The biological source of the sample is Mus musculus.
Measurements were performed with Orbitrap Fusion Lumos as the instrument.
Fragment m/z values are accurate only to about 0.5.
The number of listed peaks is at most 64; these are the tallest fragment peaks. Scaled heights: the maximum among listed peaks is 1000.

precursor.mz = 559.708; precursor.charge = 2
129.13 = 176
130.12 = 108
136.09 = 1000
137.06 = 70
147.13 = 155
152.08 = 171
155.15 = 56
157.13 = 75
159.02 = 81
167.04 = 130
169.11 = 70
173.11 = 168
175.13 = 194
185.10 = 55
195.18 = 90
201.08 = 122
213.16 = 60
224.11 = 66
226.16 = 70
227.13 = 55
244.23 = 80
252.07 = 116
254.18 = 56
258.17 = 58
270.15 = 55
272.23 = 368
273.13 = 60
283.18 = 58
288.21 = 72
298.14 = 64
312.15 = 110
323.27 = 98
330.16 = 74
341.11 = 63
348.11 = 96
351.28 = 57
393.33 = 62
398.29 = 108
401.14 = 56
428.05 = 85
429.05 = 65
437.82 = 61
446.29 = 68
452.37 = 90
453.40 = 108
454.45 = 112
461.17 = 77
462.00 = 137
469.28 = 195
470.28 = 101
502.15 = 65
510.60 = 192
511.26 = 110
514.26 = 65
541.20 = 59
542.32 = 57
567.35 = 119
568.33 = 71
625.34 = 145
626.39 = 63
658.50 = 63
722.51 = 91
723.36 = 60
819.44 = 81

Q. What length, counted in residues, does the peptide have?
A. Number of residues: 10.

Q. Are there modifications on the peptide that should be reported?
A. Affirmative: phosphorylation on S2 and phosphorylation on S8.

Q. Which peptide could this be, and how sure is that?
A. MS(ph)PGVAGS(ph)PR
Reliability: firm, 99%

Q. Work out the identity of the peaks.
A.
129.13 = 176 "?"
130.12 = 108 "?"
136.09 = 1000 "?"
137.06 = 70 "?"
147.13 = 155 "?"
152.08 = 171 "?"
155.15 = 56 "?"
157.13 = 75 "y1-H2O"
159.02 = 81 "?"
167.04 = 130 "?"
169.11 = 70 "?"
173.11 = 168 "?"
175.13 = 194 "y1"
185.10 = 55 "?"
195.18 = 90 "?"
201.08 = 122 "b2-H3PO4"
213.16 = 60 "?"
224.11 = 66 "?"
226.16 = 70 "?"
227.13 = 55 "?"
244.23 = 80 "?"
252.07 = 116 "?"
254.18 = 56 "y2-H2O"
258.17 = 58 "?"
270.15 = 55 "?"
272.23 = 368 "y2"
273.13 = 60 "?"
283.18 = 58 "?"
288.21 = 72 "?"
298.14 = 64 "b3-H3PO4"
312.15 = 110 "?"
323.27 = 98 "?"
330.16 = 74 "?"
341.11 = 63 "?"
348.11 = 96 "?"
351.28 = 57 "?"
393.33 = 62 "?"
398.29 = 108 "y4-H3PO4"
401.14 = 56 "?"
428.05 = 85 "?"
429.05 = 65 "?"
437.82 = 61 "?"
446.29 = 68 "?"
452.37 = 90 "?"
453.40 = 108 "b4"
454.45 = 112 "b5-H3PO4"
461.17 = 77 "?"
462.00 = 137 "?"
469.28 = 195 "y5-H3PO4"
470.28 = 101 "?"
502.15 = 65 "?"
510.60 = 192 "?"
511.26 = 110 "?"
514.26 = 65 "?"
541.20 = 59 "?"
542.32 = 57 "?"
567.35 = 119 "y5"
568.33 = 71 "?"
625.34 = 145 "y7-H3PO4"
626.39 = 63 "y7-H3PO4 iso1"
658.50 = 63 "?"
722.51 = 91 "y8-H3PO4"
723.36 = 60 "?"
819.44 = 81 "?"

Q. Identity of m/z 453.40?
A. m/z 453.40 is b4: the first 4 residues (MSPG), charge 1+.